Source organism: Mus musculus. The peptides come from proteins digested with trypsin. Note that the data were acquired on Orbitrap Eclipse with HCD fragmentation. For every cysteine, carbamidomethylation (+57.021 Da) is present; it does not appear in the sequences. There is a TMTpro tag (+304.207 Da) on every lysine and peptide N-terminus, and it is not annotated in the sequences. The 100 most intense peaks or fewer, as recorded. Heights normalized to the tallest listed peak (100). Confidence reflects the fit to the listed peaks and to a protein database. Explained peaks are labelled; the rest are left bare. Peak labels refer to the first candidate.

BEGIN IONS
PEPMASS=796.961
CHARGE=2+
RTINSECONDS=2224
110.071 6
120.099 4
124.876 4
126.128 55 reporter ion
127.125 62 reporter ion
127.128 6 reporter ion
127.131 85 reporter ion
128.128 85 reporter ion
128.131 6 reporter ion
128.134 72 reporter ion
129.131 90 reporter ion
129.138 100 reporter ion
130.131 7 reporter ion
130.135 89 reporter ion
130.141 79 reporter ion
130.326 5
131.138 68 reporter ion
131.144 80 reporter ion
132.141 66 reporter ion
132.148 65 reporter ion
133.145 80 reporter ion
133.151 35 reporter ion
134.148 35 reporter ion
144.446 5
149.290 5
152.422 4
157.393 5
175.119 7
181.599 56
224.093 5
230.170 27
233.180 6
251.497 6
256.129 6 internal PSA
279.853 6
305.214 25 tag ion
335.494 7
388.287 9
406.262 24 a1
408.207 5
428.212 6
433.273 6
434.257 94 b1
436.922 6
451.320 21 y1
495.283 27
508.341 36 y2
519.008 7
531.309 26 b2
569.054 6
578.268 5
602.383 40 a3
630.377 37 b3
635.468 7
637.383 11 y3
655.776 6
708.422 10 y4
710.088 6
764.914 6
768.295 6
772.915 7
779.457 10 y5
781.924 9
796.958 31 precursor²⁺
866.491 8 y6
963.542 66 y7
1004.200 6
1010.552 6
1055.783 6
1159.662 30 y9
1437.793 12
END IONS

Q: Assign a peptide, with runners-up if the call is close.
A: EPVPSAAEGK - very strong, 99%

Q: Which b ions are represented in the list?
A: b1, b2 and b3.

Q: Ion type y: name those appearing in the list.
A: y1, y2, y3, y4, y5, y6, y7 and y9.